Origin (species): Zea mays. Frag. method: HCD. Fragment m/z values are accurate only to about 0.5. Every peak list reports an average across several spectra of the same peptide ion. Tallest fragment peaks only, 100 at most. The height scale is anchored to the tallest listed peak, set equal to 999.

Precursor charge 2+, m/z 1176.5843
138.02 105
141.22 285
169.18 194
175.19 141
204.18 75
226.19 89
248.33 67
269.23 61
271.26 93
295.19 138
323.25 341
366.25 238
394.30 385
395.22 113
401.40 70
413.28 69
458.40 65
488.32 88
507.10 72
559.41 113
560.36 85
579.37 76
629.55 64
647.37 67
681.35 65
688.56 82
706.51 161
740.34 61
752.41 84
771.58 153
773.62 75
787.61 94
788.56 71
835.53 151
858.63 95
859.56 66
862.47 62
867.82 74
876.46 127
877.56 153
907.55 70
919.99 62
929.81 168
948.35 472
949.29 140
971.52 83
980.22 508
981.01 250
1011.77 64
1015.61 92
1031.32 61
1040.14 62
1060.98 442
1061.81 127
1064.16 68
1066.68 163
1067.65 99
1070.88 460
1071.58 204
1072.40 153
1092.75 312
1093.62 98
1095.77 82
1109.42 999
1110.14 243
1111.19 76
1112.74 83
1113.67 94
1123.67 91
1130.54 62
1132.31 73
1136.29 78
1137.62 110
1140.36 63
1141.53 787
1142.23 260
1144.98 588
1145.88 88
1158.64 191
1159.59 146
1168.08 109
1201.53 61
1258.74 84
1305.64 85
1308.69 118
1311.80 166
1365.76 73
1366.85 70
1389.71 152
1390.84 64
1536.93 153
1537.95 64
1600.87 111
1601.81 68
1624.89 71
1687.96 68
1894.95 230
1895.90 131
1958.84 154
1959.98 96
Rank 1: APPGAPSSSGGGGGGGGPVIEM[Oxidation]ASLLR
Conf.: 99%
Modifications: oxidation on M22
Chemical formula: C98H162N30O35S
Calculated monoisotopic mass: 2351.1540 Da
Order not fixed by the main ion series: P3-G4, P6-S8
Peak identities: 141.22: a2; 169.18: b2; 175.19: y1; 248.33: b3-H2O; 271.26: y2-NH3; 295.19: a4; 323.25: b4; 366.25: a5; 394.30: b5; 395.22: b5 isotope; 401.40: y3; 488.32: y4; 559.41: y5; 647.37: b8-H2O; 688.56: y6-H2O; 706.51: y6; 752.41: b9; 835.53: y7; 948.35: y8; 949.29: y8 isotope; 980.22: y22 2+; 1015.61: y23 2+; 1092.75: y25 2+; 1132.31: y26-H2O 2+; 1141.53: y26 2+; 1144.98: y10; 1145.88: y10 isotope; 1201.53: y11; 1258.74: y12; 1305.64: b18; 1600.87: y18; 1601.81: y18 isotope; 1687.96: y19; 1958.84: y22; 1959.98: y22 isotope